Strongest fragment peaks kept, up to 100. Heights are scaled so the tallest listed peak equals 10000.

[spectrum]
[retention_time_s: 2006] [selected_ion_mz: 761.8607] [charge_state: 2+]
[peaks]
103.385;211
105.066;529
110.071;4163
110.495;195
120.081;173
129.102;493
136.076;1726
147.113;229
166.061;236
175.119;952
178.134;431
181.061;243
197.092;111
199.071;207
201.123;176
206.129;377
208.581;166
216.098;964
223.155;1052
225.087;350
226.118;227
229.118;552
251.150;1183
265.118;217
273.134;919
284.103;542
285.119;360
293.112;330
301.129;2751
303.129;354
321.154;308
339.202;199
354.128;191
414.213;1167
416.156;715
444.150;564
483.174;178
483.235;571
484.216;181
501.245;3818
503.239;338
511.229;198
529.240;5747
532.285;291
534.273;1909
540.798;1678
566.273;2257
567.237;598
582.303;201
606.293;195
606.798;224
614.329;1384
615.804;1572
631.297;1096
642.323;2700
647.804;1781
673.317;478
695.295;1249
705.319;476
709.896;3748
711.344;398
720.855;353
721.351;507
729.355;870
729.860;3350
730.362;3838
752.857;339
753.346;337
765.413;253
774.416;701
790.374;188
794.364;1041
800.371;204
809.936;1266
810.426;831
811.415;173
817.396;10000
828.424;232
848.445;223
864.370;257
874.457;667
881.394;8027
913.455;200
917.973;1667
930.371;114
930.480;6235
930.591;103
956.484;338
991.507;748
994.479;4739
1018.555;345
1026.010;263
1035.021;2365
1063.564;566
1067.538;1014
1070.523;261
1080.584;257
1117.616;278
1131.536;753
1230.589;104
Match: LDYHISVQNM[+15.9949]MR [55%]; or LDYHISVQNMM[+15.9949]R [45%]
Same sequence; the site is what is uncertain.
Protein: ATP synthase peripheral stalk subunit b, mitochondrial (ATP5PB, P24539)
Protein positions: 197-208
Species: Homo sapiens
Precursor neutral mass: 1521.707 Da
Annotated peaks (first sequence): {"immonium H": 110.071, "immonium Y": 136.076, "y1": 175.119, "a2": 201.123, "b2": 229.118, "int(YHI)": 414.213, "int(DYH)": 416.156, "a4": 501.245, "y4-CH4SO": 503.239, "b4-H2O": 511.229, "b4": 529.240, "y9-CH4SO++": 534.273, "y9++": 566.273, "y4": 567.237, "a5": 614.329, "y10-CH4SO++": 615.804, "y5-CH4SO": 631.297, "b5": 642.323, "y10++": 647.804, "y11-CH4SO++": 673.317, "y5": 695.295, "y11++": 705.319, "b6-H2O": 711.344, "b6": 729.355, "prec-CH4SO++": 729.860, "y6-CH4SO": 730.362, "prec-H2O++": 752.857, "prec-NH3++": 753.346, "y6": 794.364, "y7-CH4SO": 817.396, "b7": 828.424, "y7-NH3": 864.370, "y7": 881.394, "y8-CH4SO": 930.480, "b8": 956.484, "y8": 994.479, "y9-CH4SO": 1067.538, "b9": 1070.523, "y9": 1131.536}

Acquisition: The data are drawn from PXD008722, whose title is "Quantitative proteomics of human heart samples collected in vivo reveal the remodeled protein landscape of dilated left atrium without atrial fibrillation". Sample origin: Homo sapiens. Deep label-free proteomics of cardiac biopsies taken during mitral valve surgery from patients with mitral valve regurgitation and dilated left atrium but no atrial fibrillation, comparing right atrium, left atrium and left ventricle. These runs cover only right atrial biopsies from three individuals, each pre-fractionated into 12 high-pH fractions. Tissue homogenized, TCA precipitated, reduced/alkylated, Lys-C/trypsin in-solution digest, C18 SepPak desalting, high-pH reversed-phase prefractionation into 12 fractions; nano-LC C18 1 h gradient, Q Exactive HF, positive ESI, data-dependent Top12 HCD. Recorded for this sample: material: right atrium biopsy; clinical group: mitral valve regurgitation; fraction: 7. Protease: trypsin. Spectra were acquired by HCD fragmentation.